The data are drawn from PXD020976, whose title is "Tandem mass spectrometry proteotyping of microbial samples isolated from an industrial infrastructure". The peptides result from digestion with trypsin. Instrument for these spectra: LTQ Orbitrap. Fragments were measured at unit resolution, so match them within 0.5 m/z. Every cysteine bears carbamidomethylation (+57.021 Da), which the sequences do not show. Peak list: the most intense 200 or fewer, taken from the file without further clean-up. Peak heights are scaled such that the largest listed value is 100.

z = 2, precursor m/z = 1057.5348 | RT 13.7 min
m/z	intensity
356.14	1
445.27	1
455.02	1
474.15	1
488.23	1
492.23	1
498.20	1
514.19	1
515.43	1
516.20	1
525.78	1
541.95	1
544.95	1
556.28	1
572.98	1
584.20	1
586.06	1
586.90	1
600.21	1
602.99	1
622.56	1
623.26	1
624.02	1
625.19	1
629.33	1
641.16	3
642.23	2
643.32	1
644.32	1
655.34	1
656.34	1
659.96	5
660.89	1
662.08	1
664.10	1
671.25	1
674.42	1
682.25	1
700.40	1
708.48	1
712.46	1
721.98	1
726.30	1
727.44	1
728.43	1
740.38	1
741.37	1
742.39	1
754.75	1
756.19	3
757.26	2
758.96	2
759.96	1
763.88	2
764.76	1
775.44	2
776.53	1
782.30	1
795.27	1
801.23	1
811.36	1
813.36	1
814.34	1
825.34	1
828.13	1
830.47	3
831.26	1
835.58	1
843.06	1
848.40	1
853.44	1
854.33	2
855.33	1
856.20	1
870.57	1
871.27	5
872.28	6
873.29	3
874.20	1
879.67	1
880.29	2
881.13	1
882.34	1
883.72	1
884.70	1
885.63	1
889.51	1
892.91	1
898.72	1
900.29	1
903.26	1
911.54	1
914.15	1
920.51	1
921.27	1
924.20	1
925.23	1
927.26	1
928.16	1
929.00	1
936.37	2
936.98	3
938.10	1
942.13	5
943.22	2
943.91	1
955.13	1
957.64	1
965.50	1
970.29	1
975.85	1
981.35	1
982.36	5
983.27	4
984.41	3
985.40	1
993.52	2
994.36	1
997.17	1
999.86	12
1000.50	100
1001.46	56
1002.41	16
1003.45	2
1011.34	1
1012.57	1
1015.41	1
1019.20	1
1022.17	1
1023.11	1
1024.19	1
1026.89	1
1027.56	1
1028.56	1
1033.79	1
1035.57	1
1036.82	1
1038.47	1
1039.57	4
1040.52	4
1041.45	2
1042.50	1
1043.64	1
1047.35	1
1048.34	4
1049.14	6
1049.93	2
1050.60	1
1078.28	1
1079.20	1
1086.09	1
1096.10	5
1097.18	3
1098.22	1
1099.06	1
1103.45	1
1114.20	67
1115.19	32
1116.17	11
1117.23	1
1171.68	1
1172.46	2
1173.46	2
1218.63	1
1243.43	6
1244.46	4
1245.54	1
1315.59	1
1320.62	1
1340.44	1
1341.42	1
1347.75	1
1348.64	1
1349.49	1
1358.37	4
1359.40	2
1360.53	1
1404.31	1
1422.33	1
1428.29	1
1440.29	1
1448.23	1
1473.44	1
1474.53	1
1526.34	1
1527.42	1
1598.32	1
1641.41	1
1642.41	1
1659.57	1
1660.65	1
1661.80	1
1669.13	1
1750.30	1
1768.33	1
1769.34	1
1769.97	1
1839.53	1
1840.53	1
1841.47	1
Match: LELVGEDDAGDPKTGTAVAQK (prob. 0.99)
Chemical formula: C89H148N24O35
Monoisotopic mass: 2113.0539 Da
Backbone bonds with an ion: 7 of 20
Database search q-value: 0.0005
Stretches of unproven order: L1-E2, L3-V4, G5-E6, G10-D11, P12-K21
Fragment annotation: 641.16 -> b6 | 756.19 -> b7 | 830.47 -> y17++ | 871.27 -> b8 | 936.37 -> y19++ | 942.13 -> b9 | 943.22 -> b9 M+1 | 982.36 -> y10-H2O | 1000.50 -> y10 | 1001.46 -> y10 M+1 | 1048.34 -> p-H2O++ | 1096.10 -> b11-H2O | 1097.18 -> b11-H2O M+1 | 1114.20 -> b11 | 1115.19 -> b11 M+1 | 1172.46 -> y12 | 1173.46 -> y12 M+1 | 1243.43 -> y13 | 1244.46 -> y13 M+1 | 1358.37 -> y14 | 1359.40 -> y14 M+1